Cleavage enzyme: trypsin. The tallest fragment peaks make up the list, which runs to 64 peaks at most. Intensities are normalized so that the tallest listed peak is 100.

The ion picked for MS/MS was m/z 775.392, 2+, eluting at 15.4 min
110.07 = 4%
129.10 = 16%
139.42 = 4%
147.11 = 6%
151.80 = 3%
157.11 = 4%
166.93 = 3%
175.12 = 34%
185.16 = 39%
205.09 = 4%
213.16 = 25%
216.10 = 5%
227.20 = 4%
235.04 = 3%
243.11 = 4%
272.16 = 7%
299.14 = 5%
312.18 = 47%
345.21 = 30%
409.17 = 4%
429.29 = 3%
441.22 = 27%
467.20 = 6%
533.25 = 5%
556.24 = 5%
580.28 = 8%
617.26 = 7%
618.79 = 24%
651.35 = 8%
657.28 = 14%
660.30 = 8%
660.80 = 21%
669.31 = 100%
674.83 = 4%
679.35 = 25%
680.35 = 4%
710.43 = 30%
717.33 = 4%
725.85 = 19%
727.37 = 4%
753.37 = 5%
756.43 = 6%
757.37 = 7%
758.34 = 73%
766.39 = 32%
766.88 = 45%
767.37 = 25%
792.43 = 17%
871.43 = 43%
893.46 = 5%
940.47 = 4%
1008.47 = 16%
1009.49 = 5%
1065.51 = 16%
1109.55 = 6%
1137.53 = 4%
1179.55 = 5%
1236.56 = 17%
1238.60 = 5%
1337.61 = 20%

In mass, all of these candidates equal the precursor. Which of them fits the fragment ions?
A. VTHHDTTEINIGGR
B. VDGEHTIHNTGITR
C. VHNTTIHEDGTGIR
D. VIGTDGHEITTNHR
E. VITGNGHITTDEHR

E, peptide VITGNGHITTDEHR. Ion matches (b and y): 2 for A, 2 for B, 2 for C, 9 for D and 21 for E.

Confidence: 99%
Fragment assignments: 110.07 = imm(H); 157.11 = y(1)-H2O; 175.12 = y(1); 185.16 = a(2); 213.16 = b(2); 272.16 = int(ITG); 312.18 = y(2); 441.22 = y(3); 533.25 = y(9)(2+); 556.24 = y(4); 618.79 = y(11)(2+); 651.35 = a(7); 657.28 = y(5); 660.30 = y(12)-H2O(2+); 660.80 = y(12)-NH3(2+); 669.31 = y(12)(2+); 679.35 = b(7); 725.85 = y(13)(2+); 758.34 = y(6); 766.39 = precursor-H2O(2+); 766.88 = precursor-NH3(2+); 792.43 = b(8); 871.43 = y(7); 1008.47 = y(8); 1065.51 = y(9); 1109.55 = b(11); 1179.55 = y(10); 1236.56 = y(11); 1238.60 = b(12); 1337.61 = y(12)